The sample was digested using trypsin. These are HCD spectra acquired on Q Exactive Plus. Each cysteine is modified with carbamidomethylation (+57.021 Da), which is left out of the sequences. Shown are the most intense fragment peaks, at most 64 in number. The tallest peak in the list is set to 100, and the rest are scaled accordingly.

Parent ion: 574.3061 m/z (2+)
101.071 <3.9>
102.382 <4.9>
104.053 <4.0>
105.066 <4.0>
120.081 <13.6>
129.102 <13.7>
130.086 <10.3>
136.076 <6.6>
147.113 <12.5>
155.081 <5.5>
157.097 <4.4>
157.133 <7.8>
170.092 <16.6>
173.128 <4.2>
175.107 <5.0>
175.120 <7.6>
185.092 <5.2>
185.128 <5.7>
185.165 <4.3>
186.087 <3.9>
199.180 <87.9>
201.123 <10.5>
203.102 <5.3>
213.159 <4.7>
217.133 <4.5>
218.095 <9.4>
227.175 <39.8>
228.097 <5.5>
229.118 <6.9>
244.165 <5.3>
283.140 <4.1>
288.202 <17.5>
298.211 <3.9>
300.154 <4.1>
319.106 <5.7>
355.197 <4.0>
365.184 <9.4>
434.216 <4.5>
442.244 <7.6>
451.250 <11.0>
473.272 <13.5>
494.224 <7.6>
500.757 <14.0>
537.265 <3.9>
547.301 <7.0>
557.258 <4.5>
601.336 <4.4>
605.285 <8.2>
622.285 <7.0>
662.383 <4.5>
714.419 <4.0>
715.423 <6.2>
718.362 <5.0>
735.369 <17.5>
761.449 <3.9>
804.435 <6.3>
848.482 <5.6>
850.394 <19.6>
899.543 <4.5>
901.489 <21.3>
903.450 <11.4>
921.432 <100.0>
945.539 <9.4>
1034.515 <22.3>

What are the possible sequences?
{"ILADLQESMK": "99%"}

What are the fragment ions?
101.071 immonium Q; 104.053 immonium M; 129.102 y_1-18; 130.086 y_1-17; 147.113 y_1; 157.133 LA-28 internal; 185.128 LA internal; 199.180 a_2; 201.123 DL-28 internal; 227.175 b_2; 229.118 DL internal; 298.211 b_3; 365.184 y_3; 494.224 y_4; 622.285 y_5; 735.369 y_6; 850.394 y_7; 921.432 y_8; 1034.515 y_9
Probable second peptide in the scan: TTPSVVAFTPK/2 at m/z 574.32, with 203.102 b_2; 244.165 y_2; 300.154 b_3; 662.383 y_6; 761.449 y_7; 848.482 y_8; 945.539 y_9